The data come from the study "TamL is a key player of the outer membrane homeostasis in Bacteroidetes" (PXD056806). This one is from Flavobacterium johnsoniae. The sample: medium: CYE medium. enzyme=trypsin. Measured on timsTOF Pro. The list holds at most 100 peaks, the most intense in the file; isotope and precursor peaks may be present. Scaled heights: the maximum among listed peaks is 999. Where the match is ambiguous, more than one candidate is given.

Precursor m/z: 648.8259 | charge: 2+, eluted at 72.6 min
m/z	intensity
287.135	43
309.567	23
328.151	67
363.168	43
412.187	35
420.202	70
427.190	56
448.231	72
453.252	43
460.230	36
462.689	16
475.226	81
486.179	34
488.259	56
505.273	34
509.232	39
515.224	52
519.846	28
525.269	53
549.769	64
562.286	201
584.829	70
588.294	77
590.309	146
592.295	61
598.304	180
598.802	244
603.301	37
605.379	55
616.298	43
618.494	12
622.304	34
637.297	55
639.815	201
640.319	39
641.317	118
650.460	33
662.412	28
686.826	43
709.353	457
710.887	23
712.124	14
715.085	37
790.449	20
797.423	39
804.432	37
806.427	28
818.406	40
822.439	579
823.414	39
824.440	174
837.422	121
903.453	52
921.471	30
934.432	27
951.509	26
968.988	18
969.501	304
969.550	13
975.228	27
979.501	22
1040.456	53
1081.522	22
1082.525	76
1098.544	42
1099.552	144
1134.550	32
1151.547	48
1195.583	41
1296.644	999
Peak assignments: 709.35 is y6 | 822.44 is y7 | 1098.54 is y9 | 549.77 is y9^2 | 1195.58 is y10 | 598.30 is y10^2 | 475.23 is b4 | 588.29 is b5 | 804.43 is y7-H2O | 1081.52 is y9-NH3 | 639.82 is precursor-H2O^2 | 1296.64 is precursor | 598.80 is y10^2 M+1 | 640.32 is precursor-H2O^2 M+1
Call: TPFELSEKMSK
Chance of being right: 0.55
Next best: TFPELSEKMSK 0.15